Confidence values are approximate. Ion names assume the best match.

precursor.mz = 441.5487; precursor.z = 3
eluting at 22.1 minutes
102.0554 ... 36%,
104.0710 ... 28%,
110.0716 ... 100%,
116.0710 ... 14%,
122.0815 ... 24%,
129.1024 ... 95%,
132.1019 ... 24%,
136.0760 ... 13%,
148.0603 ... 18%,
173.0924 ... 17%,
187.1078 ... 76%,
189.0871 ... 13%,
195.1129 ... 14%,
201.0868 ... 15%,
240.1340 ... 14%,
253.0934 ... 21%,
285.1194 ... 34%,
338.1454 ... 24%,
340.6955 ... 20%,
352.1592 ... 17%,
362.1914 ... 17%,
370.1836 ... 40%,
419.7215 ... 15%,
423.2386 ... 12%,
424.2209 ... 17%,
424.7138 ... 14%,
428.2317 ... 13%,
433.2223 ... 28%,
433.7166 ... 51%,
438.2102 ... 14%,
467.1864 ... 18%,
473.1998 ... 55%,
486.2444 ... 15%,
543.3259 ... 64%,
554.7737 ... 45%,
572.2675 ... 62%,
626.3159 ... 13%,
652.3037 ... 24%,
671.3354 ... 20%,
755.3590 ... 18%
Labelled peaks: y1 (148.0603); y2 (285.1194); y4 (473.1998); y5 (572.2675); y6 (671.3354); y9^2 (486.2444); y10^2 (554.7737); y10^3 (370.1836); b3 (352.1592); b4 (467.1864); b6 (652.3037); y8-H2O^2 (419.7215); a2 (187.1078); int ST (189.0871); int HD (253.0934); int HDGK (438.2102); Imm-E (102.0554); Imm-H (110.0716)
Likeliest peptide: DVHDGKVVSTHE
ID confidence: 99%
Could also be: n/a
Modifications: none
Precursor mass error: -1.5 ppm
Intensity explained: 53%
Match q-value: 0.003
Source protein: Keratin, type I cytoskeletal 14 (KRT14, P02533)
Organism: Homo sapiens
Residues whose order the peaks leave open: D1-V2, G5-K6, S9-T10

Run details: The sample originates from Homo sapiens. The sample: strain: HMy2.C1R transfected with HLA-B*40:02; material: B lymphoblastoid cells; extract: HLA class I-bound peptides (W6/32 immunoaffinity, acid elution). Prep note: protease digestion skipped. Data were collected with HCD fragmentation on Q Exactive.